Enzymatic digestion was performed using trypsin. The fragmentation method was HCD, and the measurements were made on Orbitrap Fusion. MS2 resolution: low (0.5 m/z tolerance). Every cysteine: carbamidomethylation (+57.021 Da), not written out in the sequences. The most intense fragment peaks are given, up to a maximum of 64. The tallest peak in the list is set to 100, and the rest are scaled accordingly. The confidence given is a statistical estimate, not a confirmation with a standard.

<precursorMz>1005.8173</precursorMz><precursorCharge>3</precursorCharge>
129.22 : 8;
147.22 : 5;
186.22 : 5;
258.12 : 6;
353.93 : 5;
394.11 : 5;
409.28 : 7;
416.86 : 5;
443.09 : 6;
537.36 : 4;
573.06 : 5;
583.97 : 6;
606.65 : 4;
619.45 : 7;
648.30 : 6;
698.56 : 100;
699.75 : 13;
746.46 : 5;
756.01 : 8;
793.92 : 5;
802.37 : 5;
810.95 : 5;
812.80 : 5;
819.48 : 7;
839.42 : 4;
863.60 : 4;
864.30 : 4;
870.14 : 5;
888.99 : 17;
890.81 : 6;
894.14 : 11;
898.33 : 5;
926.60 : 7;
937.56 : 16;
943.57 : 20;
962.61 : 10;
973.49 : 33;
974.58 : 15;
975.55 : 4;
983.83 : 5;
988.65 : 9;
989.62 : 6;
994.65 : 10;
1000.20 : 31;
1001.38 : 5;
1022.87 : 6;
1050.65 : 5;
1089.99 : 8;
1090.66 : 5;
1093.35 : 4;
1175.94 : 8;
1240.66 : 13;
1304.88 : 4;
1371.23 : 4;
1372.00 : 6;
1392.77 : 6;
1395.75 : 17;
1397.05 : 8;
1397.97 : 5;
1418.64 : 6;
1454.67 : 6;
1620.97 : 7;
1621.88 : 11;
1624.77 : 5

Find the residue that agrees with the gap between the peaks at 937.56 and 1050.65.
A difference of 113.09 is observed; it matches leucine or isoleucine (L/I), residue mass 113.08.

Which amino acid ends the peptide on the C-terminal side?
That is lysine (K).

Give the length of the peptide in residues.
Peptide length = 28 residues.

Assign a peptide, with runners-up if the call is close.
STYGKEGDVLNLDIDPSTHPAWTGGEQK
Reliability: high

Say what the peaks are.
129.22 y1-H2O, 147.22 y1, 409.28 b4, 537.36 b5, 619.45 y6, 648.30 b6-H2O, 698.56 y13^2+, 756.01 y14^2+, 810.95 b15^2+, 888.99 y25^3+, 894.14 b17-H2O^2+, 926.60 y17^2+, 937.56 b9, 943.57 y26^3+, 973.49 y9, 974.58 y9 M+1, 983.83 y18^2+, 1000.20 parent-H2O^3+, 1050.65 b10, 1089.99 y20^2+, 1175.94 y22^2+, 1371.23 b26^2+, 1392.77 b13, 1395.75 y13, 1620.97 b15

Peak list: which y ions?
y1, y6, y9, y13, y14, y17, y18, y20, y22, y25 and y26.

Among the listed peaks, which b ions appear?
b4, b5, b9, b10, b13, b15 and b26.

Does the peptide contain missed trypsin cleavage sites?
Yes: after K5 (1 in all).

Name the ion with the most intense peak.
m/z 698.56 represents y13^2+, namely the last 13 residues (PSTHPAWTGGEQK), charge 2+.